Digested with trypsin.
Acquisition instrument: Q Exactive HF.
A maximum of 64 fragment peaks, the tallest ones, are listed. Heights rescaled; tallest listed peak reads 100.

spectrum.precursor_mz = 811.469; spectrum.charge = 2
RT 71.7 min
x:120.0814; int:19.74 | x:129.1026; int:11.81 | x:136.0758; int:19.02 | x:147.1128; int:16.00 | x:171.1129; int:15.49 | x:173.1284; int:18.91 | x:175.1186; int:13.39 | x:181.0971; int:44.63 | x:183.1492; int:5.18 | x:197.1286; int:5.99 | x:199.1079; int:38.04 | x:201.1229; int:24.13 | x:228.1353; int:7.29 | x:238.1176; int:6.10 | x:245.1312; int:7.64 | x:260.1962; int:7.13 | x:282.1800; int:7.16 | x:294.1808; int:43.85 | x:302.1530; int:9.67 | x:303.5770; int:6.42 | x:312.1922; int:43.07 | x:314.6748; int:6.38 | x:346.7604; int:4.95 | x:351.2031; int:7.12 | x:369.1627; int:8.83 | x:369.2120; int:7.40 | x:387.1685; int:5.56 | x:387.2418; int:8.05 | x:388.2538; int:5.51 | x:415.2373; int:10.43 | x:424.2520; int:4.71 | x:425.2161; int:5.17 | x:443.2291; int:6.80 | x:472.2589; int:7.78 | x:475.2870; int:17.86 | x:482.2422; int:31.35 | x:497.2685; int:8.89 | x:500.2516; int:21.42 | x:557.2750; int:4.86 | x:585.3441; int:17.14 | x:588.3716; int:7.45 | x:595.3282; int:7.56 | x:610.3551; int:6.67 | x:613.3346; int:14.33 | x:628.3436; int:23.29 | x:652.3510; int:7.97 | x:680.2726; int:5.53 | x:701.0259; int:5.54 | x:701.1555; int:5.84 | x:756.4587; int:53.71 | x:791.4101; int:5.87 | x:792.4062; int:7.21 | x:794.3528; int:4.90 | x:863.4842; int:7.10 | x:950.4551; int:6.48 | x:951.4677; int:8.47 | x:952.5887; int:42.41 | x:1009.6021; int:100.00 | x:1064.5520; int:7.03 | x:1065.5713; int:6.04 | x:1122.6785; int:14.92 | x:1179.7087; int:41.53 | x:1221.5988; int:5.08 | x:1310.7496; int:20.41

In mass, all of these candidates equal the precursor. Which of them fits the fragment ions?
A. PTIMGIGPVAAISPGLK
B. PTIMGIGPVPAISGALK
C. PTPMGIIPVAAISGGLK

B - PTIMGIGPVPAISGALK. Ion matches (b and y): 13 for A, 16 for B and 3 for C.

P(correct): 0.99
Peak annotations: y(1)-H2O = 129.10, y(1) = 147.11, a(2) = 171.11, int. IS-CO = 173.13, b(2)-H2O = 181.10, int. PV = 197.13, b(2) = 199.11, int. IS = 201.12, int. GIG = 228.14, int. IM = 245.13, y(2) = 260.20, int. PAI = 282.18, b(3)-H2O = 294.18, int. IMG = 302.15, b(3) = 312.19, int. GPVP = 351.20, int. PAIS = 369.21, y(4) = 388.25, a(4) = 415.24, b(4)-H2O = 425.22, b(4) = 443.23, a(5) = 472.26, y(5) = 475.29, b(5)-H2O = 482.24, int. PAISGA = 497.27, b(5) = 500.25, a(6) = 585.34, y(6) = 588.37, b(6)-H2O = 595.33, b(6) = 613.33, b(7)-H2O = 652.35, y(8) = 756.46, y(10) = 952.59, y(11) = 1009.60, y(12) = 1122.68, y(13) = 1179.71, y(14) = 1310.75